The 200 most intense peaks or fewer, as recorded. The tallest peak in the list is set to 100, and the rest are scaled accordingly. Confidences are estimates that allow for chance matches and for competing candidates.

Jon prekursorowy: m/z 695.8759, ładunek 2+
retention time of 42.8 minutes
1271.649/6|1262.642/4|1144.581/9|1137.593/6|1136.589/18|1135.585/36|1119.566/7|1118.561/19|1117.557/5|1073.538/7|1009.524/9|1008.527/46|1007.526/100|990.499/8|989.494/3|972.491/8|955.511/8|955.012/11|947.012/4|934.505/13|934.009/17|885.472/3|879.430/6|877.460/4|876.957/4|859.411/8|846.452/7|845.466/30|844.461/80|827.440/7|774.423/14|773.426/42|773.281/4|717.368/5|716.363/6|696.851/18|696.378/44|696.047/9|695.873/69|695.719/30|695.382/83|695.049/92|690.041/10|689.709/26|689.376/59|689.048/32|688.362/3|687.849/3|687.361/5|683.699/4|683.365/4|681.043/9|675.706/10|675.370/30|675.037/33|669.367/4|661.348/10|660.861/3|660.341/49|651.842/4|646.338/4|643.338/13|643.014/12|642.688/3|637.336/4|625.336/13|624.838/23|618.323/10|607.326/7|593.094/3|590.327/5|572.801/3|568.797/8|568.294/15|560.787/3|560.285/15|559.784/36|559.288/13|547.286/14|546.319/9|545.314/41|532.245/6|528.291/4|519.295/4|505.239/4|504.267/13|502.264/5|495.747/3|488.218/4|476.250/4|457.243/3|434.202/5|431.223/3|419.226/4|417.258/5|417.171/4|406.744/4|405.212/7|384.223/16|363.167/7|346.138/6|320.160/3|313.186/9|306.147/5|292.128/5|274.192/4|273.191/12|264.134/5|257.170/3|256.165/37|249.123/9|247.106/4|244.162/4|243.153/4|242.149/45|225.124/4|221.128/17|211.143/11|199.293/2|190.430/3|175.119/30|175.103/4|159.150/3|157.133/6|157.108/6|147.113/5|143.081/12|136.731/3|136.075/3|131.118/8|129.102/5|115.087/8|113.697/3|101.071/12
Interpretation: AAIQYAIDQNRK (0.99)
Calculated monoisotopic mass: 1389.7365 Da; Intensity explained: 55%; Backbone bonds with an ion: 9 of 11; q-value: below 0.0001; Protein's organism: Bacillus atrophaeus; Observed mass: 1389.737 Da
Peak assignments:
* 101.07 = imm. Q
* 115.09 = a2
* 129.10 = y1-H2O
* 136.08 = imm. Y
* 143.08 = b2
* 147.11 = y1
* 242.15 = int(IQ)
* 243.15 = int(IQ) iso1
* 256.17 = b3
* 257.17 = b3 iso1
* 264.13 = int(QY-CO)
* 292.13 = int(QY)
* 313.19 = int(AIQ)
* 363.17 = int(QYA)
* 384.22 = b4
* 405.21 = int(IQY)
* 417.26 = y3
* 476.25 = int(AIQY)
* 504.27 = y8++
* 519.30 = a5
* 528.29 = y4-NH3
* 545.31 = y4
* 546.32 = y4 iso1
* 547.29 = b5
* 559.29 = y9-H2O++
* 559.78 = y9-NH3++
* 560.29 = y9-NH3++ iso1
* 560.79 = y9-NH3++ iso2
* 568.29 = y9++
* 568.80 = y9++ iso1
* 590.33 = a6
* 618.32 = b6
* 624.84 = y10++
* 625.34 = y10++ iso1
* 651.84 = y11-NH3++
* 660.34 = y5
* 661.35 = y5 iso1
* 687.36 = precursor-NH3++
* 695.87 = precursor++
* 696.38 = precursor++ iso1
* 773.43 = y6
* 774.42 = y6 iso1
* 827.44 = y7-NH3
* 844.46 = y7
* 845.47 = y7 iso1
* 990.50 = y8-NH3
* 1007.53 = y8
* 1008.53 = y8 iso1
* 1009.52 = y8 iso2
* 1118.56 = y9-NH3
* 1119.57 = y9-NH3 iso1
* 1135.59 = y9
* 1136.59 = y9 iso1
* 1137.59 = y9 iso2
Looks chimeric with: TFATLEDNEKPK, charge 2, m/z 696.85; its peaks: b2 249.12, b3 320.16, y7 859.41, y9 1073.54, y10 1144.58

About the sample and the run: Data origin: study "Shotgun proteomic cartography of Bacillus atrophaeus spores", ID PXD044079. The sample was prepared from Bacillus atrophaeus ATCC 9372. Experimental condition: strain: ATCC 9372; material: spores; extract: SDS-PAGE single band, trypsin digest. The proteins had been digested by trypsin. The instrument in this experiment was Q Exactive HF.